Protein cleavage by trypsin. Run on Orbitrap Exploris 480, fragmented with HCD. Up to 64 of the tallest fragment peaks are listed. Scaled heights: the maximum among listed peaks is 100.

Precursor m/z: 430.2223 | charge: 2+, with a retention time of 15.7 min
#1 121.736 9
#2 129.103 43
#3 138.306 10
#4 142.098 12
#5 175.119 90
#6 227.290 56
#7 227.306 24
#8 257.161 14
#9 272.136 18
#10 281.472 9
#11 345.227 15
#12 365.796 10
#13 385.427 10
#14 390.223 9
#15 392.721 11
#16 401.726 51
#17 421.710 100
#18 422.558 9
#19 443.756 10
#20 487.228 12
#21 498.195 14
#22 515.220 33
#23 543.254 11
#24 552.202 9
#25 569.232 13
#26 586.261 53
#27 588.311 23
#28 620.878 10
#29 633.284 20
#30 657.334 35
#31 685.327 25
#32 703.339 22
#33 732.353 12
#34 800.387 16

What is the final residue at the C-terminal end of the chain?
R = arginine.

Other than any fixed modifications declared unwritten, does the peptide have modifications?
Negative.

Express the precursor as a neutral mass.
858.430 Da [(m/z − 1.00728) × 2].

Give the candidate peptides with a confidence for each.
RDNEAVR - high, 95%

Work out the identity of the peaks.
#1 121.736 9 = unassigned
#2 129.103 43 = unassigned
#3 138.306 10 = unassigned
#4 142.098 12 = unassigned
#5 175.119 90 = y1+
#6 227.290 56 = unassigned
#7 227.306 24 = unassigned
#8 257.161 14 = y2-NH3+
#9 272.136 18 = b2+
#10 281.472 9 = unassigned
#11 345.227 15 = y3+
#12 365.796 10 = unassigned
#13 385.427 10 = unassigned
#14 390.223 9 = unassigned
#15 392.721 11 = unassigned
#16 401.726 51 = unassigned
#17 421.710 100 = parent-NH3++
#18 422.558 9 = unassigned
#19 443.756 10 = unassigned
#20 487.228 12 = a4+
#21 498.195 14 = b4-NH3+
#22 515.220 33 = b4+
#23 543.254 11 = unassigned
#24 552.202 9 = unassigned
#25 569.232 13 = b5-NH3+
#26 586.261 53 = b5+
#27 588.311 23 = y5+
#28 620.878 10 = unassigned
#29 633.284 20 = unassigned
#30 657.334 35 = a6+
#31 685.327 25 = b6+
#32 703.339 22 = y6+
#33 732.353 12 = unassigned
#34 800.387 16 = unassigned